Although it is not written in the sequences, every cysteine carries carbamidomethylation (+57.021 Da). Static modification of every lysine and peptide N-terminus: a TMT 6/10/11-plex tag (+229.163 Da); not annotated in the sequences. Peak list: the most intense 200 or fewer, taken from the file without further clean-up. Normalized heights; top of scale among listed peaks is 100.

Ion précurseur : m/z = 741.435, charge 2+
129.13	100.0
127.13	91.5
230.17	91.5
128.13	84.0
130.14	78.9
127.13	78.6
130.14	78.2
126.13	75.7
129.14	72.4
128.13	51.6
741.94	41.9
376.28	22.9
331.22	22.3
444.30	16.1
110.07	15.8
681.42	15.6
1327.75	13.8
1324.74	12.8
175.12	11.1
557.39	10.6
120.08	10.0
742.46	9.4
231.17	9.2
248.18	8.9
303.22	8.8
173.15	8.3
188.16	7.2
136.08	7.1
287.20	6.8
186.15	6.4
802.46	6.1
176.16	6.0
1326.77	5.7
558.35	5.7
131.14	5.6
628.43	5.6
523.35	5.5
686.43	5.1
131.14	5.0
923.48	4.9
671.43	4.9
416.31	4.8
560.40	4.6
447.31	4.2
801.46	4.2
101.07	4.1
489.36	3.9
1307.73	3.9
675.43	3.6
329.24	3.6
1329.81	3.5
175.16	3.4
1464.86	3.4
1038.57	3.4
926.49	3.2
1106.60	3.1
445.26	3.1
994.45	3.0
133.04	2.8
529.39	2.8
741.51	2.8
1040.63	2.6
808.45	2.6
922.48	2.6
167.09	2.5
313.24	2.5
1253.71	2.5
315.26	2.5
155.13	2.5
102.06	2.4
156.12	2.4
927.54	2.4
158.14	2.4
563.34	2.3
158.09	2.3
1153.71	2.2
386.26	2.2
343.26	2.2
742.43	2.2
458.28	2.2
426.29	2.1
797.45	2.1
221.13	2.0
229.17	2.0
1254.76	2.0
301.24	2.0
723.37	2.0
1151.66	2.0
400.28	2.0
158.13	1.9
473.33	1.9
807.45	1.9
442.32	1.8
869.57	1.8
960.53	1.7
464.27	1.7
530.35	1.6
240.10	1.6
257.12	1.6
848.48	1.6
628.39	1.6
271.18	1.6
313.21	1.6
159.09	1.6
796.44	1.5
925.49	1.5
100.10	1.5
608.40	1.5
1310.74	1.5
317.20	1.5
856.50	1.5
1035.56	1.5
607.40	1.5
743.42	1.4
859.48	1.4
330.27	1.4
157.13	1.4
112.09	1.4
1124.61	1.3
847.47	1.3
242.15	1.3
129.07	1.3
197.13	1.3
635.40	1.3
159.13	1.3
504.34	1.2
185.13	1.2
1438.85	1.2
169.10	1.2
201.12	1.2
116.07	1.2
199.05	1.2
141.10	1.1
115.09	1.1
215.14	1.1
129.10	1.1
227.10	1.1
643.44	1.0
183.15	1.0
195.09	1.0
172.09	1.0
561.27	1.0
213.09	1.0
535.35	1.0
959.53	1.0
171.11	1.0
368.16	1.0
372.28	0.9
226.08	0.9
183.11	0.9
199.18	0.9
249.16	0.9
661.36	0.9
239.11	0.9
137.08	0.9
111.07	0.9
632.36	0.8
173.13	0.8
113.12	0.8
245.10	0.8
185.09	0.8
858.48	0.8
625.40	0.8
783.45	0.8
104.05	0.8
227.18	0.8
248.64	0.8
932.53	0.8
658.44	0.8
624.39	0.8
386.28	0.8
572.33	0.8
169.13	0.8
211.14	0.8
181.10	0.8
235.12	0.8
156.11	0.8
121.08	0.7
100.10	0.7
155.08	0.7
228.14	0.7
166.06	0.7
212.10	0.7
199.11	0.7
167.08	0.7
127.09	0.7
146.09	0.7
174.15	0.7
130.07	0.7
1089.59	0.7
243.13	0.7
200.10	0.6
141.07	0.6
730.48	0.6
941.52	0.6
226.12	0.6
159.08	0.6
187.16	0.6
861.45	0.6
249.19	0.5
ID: TLLEDGTFK (prob. 99%)
Mods: only the fixed ones
Chemical formula: C62[13C]8H114N12[15N]2O20
Share of listed intensity explained: 70%
Bonds covered: 8 of 8
From protein: NmrA-like family domain-containing protein 1 (NMRAL1, Q9HBL8)
Position in protein: 23-31
Precursor neutral mass: 1480.855 Da
Order taken from the database: none
Annotation:
| m/z | ion |
|---|---|
| 376.28 | y1 |
| 523.35 | y2 |
| 624.39 | y3 |
| 681.42 | y4 |
| 796.44 | y5 |
| 925.49 | y6 |
| 1038.57 | y7 |
| 1151.66 | y8 |
| 331.22 | b1 |
| 444.30 | b2 |
| 557.39 | b3 |
| 686.43 | b4 |
| 801.46 | b5 |
| 858.48 | b6 |
| 959.53 | b7 |
| 1106.60 | b8 |
| 426.29 | b2-H2O |
| 783.45 | b5-H2O |
| 941.52 | b7-H2O |
| 303.22 | a1 |
| 416.31 | a2 |
| 529.39 | a3 |
| 658.44 | a4 |
| 102.06 | immonium E |
| 120.08 | immonium F |
| 230.17 | intact tag |
| 126.13 | reporter ion |
| 127.13 | reporter ion |
| 127.13 | reporter ion |
| 128.13 | reporter ion |
| 128.13 | reporter ion |
| 129.13 | reporter ion |
| 129.14 | reporter ion |
| 130.14 | reporter ion |
| 130.14 | reporter ion |
| 131.14 | reporter ion |
| 131.14 | reporter ion |
| 121.08 | immonium F isotope |
| 231.17 | intact tag isotope |

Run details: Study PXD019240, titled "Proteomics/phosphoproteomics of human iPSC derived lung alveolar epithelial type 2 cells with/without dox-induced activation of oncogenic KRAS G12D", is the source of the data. The sample material stems from Homo sapiens. Sample conditions: strain: iPSC line with NKX2-1 GFP and SFTPC tdTomato reporters; material: iPSC-derived alveolar epithelial type 2 cells; genotype: doxycycline-inducible KRAS G12D in AAVS1; extract: whole proteome; tmt mix: doxycycline vs vehicle. The protease here was trypsin. What were the spectra measured on? Q Exactive HF-X. Processing: isotope clusters collapsed and converted to charge 1; other peaks left as measured.